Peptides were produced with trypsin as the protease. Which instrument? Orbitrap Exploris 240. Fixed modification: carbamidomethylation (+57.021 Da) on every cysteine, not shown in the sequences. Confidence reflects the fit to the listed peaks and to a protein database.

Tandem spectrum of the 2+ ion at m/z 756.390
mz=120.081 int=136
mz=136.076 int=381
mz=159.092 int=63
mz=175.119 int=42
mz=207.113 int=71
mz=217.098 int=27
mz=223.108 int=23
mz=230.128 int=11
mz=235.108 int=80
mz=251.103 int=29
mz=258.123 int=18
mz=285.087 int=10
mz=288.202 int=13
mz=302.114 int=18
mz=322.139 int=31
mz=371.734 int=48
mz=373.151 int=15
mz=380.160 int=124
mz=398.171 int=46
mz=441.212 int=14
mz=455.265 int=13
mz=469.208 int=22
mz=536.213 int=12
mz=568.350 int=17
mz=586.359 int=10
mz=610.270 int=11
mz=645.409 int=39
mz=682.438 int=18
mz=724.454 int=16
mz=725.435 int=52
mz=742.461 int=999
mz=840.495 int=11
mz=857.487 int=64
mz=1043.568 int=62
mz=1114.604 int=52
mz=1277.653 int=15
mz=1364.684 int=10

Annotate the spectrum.
175.119 y1+ +R, 288.202 y2+ +L, 645.409 y5+ +PFL, 742.461 y6+ +P, 371.734 y6++, 857.487 y7+ +D, 1043.568 y8+ +W, 1114.604 y9+ +A, 235.108 b2+ +FS, 398.171 b3+ +Y, 469.208 b4+ +A, 725.435 y6-NH3+, 217.098 b2-H2O+, 380.160 b3-H2O+, 207.113 a2+, 441.212 a4+, 223.108 int. SY-CO, 230.128 int. AW-CO, 251.103 int. SY, 258.123 int. AW, 302.114 int. WD, 322.139 int. SYA, 373.151 int. AWD, 455.265 int. PPFL, 536.213 int. YAWD, 568.350 int. PPFLL, 120.081 imm(F), 136.076 imm(Y), 159.092 imm(W)

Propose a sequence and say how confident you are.
1. FSYAWDPPFLLR (secure)

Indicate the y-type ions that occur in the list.
y1, y2, y5, y6, y7, y8 and y9.

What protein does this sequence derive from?
Uncharacterized protein (OLEA9_A049405, A0A8S0VJZ4), residues 131 to 142.

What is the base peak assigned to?
At m/z 742.461: y6+, corresponding to the last 6 residues (PPFLLR), charge 1+.

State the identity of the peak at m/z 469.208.
The ion at m/z 469.208 is b4+, corresponding to the first 4 residues (FSYA), charge 1+.